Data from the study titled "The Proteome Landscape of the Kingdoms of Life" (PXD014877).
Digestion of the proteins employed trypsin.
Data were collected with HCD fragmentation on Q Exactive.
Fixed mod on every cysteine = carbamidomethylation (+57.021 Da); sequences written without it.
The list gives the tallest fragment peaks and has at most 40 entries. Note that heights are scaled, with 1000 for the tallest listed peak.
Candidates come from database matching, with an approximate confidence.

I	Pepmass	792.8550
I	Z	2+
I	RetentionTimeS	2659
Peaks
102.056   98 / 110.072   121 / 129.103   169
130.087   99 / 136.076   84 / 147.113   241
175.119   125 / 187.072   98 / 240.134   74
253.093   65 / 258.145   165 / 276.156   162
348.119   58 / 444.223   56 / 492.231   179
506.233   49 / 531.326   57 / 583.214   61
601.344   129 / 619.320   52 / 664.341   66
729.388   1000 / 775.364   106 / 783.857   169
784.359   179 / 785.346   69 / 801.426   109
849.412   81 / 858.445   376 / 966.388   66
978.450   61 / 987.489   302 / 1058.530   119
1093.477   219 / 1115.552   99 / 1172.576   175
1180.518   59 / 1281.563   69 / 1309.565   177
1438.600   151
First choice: GRYEITEEDSEEK
Assignment confidence: 0.99
Molecular formula: C65H101N17O29; Error: +0.2 ppm; Backbone bonds with an ion: 8 of 12; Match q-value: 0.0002; From protein: Phosphorylated adapter RNA export protein (PHAX, Q5ZLY0); Residues: 222-234; Organism: Gallus gallus; Observed mass: 1583.695 Da; Residues the ladder does not order: G1-E4, T6-E7
Assigned peaks: 102.056 imm(E), 129.103 y1-H2O, 130.087 y1-NH3, 136.076 imm(Y), 147.113 y1, 258.145 y2-H2O, 276.156 y2, 492.231 y4, 506.233 b4, 619.320 b5, 783.857 prec-H2O²⁺, 784.359 prec-H2O²⁺ iso1, 849.412 b7, 966.388 y8, 978.450 b8, 1093.477 b9, 1180.518 b10, 1281.563 a11, 1309.565 b11, 1438.600 b12